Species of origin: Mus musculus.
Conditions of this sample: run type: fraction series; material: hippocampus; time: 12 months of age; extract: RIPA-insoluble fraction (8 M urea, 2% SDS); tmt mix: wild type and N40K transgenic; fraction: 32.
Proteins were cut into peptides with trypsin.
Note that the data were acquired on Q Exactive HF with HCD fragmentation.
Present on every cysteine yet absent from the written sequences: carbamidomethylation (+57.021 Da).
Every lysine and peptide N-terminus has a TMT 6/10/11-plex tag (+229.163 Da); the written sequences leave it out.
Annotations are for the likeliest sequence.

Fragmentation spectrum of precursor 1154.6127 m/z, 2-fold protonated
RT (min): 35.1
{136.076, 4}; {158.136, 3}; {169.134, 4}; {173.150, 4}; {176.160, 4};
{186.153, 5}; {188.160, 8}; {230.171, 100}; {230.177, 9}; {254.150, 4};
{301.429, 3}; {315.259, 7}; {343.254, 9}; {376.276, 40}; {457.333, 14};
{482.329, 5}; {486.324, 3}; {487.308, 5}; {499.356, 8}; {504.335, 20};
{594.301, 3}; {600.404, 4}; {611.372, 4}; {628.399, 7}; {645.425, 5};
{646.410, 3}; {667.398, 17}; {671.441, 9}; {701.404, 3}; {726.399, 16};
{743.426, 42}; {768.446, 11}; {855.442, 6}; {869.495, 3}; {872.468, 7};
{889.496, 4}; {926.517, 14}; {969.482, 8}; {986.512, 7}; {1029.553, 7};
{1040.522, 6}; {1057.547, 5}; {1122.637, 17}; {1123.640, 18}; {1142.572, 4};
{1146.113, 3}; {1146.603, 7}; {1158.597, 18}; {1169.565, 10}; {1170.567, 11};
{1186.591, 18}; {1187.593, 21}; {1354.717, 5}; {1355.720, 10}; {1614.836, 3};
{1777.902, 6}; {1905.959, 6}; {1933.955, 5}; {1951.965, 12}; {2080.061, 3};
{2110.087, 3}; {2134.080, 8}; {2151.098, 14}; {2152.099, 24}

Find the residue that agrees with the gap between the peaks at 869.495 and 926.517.
They sit 57.022 apart, and that matches glycine (G) (residue mass 57.021).

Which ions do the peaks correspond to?
376.276 = y1; 504.335 = y2; 667.398 = y3; 768.446 = y4; 869.495 = y5; 926.517 = y6; 1122.637 = y8; 343.254 = b1; 499.356 = b2; 628.399 = b3; 743.426 = b4; 872.468 = b5; 986.512 = b6; 1057.547 = b7; 1186.591 = b8; 486.324 = y2-H2O; 487.308 = y2-NH3; 482.329 = b2-NH3; 611.372 = b3-NH3; 726.399 = b4-NH3; 855.442 = b5-NH3; 969.482 = b6-NH3; 1040.522 = b7-NH3; 1169.565 = b8-NH3; 315.259 = a1; 600.404 = a3; 1029.553 = a7; 1158.597 = a8; 254.150 = int PVG; 136.076 = immonium Y; 230.171 = cleaved tag; 1123.640 = y8 13C; 1170.567 = b8-NH3 13C; 1187.593 = b8 13C

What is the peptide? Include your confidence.
- LREDENAEPVGTTYQK, 0.99

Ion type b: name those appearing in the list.
b1, b2, b3, b4, b5, b6, b7 and b8.

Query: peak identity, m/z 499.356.
The ion observed at m/z 499.356 is b2. It represents the first 2 residues (LR), charge 1+.

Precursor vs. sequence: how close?
Expected m/z 1154.6129; deviation -0.2 ppm.